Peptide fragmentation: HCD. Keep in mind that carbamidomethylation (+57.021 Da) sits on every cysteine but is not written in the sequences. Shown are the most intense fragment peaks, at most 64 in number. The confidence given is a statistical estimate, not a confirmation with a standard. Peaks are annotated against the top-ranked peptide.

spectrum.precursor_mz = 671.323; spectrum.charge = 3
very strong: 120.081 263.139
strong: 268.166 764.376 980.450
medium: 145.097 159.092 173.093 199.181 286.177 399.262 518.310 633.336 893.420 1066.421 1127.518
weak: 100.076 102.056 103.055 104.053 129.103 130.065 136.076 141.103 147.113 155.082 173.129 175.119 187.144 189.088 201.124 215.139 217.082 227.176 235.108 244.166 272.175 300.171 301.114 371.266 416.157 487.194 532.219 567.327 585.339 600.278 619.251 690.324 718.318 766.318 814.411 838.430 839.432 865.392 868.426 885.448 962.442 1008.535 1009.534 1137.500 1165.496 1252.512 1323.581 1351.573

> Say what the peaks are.
263.14 [y2] | 518.31 [y4] | 633.34 [y5] | 764.38 [y6] | 893.42 [y7] | 980.45 [y8] | 1127.52 [y9] | 173.09 [b2] | 286.18 [b3] | 399.26 [b4] | 585.34 [b5] | 814.41 [b7] | 885.45 [b8] | 962.44 [y8-H2O] | 155.08 [b2-H2O] | 268.17 [b3-H2O] | 567.33 [b5-H2O] | 868.43 [b8-NH3] | 145.10 [a2] | 371.27 [a4] | 187.14 [int TI-CO] | 189.09 [int SE-CO] | 199.18 [int IL-CO] | 215.14 [int TI] | 217.08 [int SE] | 227.18 [int IL] | 235.11 [int FS] | 272.18 [int LW-CO] | 300.17 [int LW] | 301.11 [int DNA] | 416.16 [int WDN] | 487.19 [int WDNA] | 532.22 [int EMDR] | 102.06 [immonium E] | 104.05 [immonium M] | 120.08 [immonium F] | 159.09 [immonium W]

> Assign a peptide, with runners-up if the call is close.
ATILWDNAFSEMDRVPF (high, 99%)

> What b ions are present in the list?
b2, b3, b4, b5, b7 and b8.

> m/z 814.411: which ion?
Peak at m/z 814.411, assigned b7: the first 7 residues (ATILWDN), charge 1+.

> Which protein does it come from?
Signal transducer and activator of transcription 6 (STAT6, P42226), residues 424 to 440.